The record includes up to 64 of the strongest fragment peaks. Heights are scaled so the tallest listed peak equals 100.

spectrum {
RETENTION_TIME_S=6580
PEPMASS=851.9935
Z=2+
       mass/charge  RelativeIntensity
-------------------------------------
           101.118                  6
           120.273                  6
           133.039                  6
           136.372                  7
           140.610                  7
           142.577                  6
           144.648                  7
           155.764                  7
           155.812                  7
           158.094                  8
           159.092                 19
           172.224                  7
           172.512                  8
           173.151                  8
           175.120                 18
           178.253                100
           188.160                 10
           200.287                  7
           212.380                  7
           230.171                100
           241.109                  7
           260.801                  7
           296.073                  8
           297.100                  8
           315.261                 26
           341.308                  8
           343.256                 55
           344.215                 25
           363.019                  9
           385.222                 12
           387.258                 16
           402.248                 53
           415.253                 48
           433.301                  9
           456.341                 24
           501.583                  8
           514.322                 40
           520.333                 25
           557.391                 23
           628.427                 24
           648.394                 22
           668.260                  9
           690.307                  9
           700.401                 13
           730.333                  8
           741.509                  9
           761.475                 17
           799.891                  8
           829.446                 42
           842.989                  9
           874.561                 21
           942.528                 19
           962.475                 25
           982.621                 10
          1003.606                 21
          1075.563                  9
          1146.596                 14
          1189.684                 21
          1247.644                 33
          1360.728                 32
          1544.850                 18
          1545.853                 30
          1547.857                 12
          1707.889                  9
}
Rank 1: (+229.16)-LITALGTTWDQVR (confidence 99%)
Theoretical neutral mass: 1701.9617 Da
Mass error: +6.3 ppm
Cleavages seen: 7 of 12
Source protein: 2-hydroxyglutaryl-CoA dehydratase D-component (Dhaf_4399, B8FVK2)
Residues the ladder does not order: G6-D10, Q11-V12
Fragment assignments: 158.094 -> y1-NH3, 159.092 -> imm W, 175.120 -> y1, 230.171 -> cleaved tag, 315.261 -> a1, 343.256 -> b1, 385.222 -> y3-NH3, 402.248 -> y3, 456.341 -> b2, 557.391 -> b3, 628.427 -> b4, 741.509 -> b5, 842.989 -> p-H2O++, 962.475 -> y8, 982.621 -> b8-H2O, 1075.563 -> y9, 1146.596 -> y10, 1247.644 -> y11, 1360.728 -> y12

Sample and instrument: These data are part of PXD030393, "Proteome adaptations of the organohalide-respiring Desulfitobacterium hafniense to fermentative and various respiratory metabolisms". The specimen is from Desulfitobacterium hafniense DCB-2. Recorded for this sample: strain: DCB-2; material: cells; extract: OFF-Gel peptide fraction; fraction: 07. Proteolytic enzyme: trypsin. Run on Orbitrap Fusion Lumos, fragmented with HCD.